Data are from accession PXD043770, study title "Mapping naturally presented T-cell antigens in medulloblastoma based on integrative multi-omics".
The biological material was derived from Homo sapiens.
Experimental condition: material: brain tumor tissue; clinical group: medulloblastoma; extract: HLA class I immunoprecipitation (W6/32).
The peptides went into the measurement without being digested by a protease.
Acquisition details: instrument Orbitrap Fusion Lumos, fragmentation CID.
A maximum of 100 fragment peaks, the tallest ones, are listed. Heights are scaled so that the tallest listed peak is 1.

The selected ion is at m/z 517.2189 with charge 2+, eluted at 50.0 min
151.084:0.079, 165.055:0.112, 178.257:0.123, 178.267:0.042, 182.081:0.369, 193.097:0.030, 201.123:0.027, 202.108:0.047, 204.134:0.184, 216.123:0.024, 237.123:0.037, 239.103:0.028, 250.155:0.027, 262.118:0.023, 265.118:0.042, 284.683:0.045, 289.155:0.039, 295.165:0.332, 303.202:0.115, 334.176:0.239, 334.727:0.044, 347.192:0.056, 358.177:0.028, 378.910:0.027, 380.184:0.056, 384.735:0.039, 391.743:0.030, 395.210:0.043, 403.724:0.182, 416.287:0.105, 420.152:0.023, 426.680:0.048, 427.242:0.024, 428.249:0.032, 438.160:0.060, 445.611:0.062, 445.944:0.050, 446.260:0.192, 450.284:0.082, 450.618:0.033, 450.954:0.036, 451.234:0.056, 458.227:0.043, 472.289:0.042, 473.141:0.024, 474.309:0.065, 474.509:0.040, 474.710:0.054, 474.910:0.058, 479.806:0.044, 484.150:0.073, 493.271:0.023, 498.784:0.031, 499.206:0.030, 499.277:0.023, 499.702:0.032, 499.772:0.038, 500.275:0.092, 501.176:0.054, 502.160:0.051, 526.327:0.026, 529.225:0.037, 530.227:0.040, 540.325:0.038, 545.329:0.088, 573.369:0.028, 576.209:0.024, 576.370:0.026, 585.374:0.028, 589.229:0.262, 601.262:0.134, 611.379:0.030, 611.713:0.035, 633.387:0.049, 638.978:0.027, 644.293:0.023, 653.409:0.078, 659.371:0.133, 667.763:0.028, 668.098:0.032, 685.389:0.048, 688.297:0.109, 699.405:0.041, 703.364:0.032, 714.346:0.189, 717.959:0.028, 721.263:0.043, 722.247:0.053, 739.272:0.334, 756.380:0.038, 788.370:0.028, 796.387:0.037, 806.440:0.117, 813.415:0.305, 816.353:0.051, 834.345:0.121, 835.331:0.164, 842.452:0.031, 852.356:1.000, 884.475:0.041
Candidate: AM(ox)NGEGYLY (prob. 0.99)
Modified residues: oxidation on M2
Calculated monoisotopic mass: 1032.4222 Da
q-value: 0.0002
Measured neutral mass: 1032.423 Da
Residues the ladder does not order: A1-G4, E5-G6
Labelled peaks: y(1) 182.08, y(2) 295.17, GYL internal 334.18, y(3) 458.23, b(5)-H2O 501.18, b(5)-NH3 502.16, b(6) 576.21, y(5) 644.29, b(7)-H2O 721.26, b(7)-NH3 722.25, b(7) 739.27, b(8)-H2O 834.35, b(8)-NH3 835.33, b(8) 852.36
Probable co-eluting peptide: EVFNELVGK (2+), giving y(2) 204.13, y(3) 303.20, y(4) 416.29, y(5) 545.33, y(6) 659.37, y(7) 806.44